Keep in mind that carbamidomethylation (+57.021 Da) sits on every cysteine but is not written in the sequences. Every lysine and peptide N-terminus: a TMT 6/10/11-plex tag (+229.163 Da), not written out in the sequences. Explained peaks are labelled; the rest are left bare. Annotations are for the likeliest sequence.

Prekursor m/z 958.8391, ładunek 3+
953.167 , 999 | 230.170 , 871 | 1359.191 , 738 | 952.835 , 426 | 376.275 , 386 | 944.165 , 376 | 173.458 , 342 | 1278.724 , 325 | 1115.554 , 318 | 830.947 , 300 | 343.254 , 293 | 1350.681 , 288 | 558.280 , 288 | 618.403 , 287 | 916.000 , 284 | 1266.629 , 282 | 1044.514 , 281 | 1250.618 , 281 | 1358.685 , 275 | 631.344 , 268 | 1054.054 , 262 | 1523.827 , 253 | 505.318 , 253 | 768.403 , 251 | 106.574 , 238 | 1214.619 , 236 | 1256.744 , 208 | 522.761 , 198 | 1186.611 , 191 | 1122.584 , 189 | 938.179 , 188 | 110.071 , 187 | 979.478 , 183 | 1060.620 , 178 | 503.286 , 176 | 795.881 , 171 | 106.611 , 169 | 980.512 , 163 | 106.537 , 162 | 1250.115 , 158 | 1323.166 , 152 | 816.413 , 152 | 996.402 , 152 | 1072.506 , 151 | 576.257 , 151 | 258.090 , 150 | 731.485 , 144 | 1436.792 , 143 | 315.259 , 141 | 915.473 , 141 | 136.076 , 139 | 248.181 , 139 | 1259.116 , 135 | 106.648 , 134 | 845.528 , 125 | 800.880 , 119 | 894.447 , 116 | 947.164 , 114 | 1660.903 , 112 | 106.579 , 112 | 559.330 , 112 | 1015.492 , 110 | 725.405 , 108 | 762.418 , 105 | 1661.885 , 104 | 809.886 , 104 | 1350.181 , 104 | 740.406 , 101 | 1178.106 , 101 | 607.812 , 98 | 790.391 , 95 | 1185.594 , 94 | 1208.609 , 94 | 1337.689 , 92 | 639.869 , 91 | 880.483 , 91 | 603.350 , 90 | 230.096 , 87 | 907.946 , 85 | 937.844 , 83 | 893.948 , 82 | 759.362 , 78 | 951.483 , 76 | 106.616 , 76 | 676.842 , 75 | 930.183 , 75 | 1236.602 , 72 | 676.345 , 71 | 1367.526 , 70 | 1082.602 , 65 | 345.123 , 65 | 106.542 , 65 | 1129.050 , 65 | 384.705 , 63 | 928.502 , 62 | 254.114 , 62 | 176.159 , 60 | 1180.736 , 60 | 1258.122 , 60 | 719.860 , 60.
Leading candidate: none found

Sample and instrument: Material from Homo sapiens was analysed. Sperm proteins digested with trypsin; label-free LC-MS/MS proteomics and analysis of lysine modifications (trimethyl, butyryl, propionyl, malonyl). Conditions of this sample: material: sperm from semen; clinical group: normal. The digestion used trypsin. Fragmentation was carried out by HCD, with Orbitrap Fusion as the instrument.